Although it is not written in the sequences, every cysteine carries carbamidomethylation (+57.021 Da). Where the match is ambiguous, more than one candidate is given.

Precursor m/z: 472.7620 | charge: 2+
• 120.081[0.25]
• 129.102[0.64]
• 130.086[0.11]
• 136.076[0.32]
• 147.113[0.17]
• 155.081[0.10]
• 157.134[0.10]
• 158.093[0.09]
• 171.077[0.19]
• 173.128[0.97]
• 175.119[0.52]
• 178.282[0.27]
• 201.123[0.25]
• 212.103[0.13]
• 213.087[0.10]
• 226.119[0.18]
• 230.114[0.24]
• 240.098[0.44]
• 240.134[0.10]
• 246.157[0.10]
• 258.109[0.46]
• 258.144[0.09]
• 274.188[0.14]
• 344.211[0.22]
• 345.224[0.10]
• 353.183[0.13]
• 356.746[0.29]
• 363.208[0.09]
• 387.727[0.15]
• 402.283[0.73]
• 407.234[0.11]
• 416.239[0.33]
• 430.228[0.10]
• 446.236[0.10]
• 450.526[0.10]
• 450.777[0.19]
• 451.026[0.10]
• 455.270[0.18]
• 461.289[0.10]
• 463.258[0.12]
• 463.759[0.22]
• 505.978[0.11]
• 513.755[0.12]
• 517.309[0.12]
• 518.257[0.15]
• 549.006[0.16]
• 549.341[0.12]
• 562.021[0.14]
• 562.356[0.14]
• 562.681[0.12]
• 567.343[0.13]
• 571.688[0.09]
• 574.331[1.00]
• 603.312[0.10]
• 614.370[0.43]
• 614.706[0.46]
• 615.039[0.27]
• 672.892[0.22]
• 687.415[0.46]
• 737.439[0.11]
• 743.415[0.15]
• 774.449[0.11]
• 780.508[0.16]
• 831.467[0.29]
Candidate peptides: {"[+42.0106]-AGSLGDVRK": 0.99}
PTMs: acetylation on the N-terminus; Calculated monoisotopic mass: 943.5087 Da; Share of listed intensity explained: 44%; Protein's organism: Mus musculus
Ion assignments: 129.102 y1-H2O; 130.086 y1-NH3; 147.113 y1; 171.077 b2; 230.114 a3; 240.098 b3-H2O; 240.134 int(GSL-H2O); 258.109 b3; 258.144 int(GSL); 344.211 y6 2+; 353.183 b4-H2O; 387.727 y7 2+; 402.283 y3; 407.234 y8-H2O 2+; 416.239 y8 2+; 463.759 parent-H2O 2+; 517.309 y4; 574.331 y5; 687.415 y6; 774.449 y7; 831.467 y8

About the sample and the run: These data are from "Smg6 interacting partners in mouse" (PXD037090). Sample: Mus musculus. Recorded for this sample: material: chromatoid body from testis; genotype: Smg6 germ-cell conditional knockout (Ngn3-Cre); extract: DDX4 immunoprecipitation (chromatoid body isolation). The protein sample was treated with trypsin for digestion. Instrument: LTQ Orbitrap Elite; fragmentation: HCD.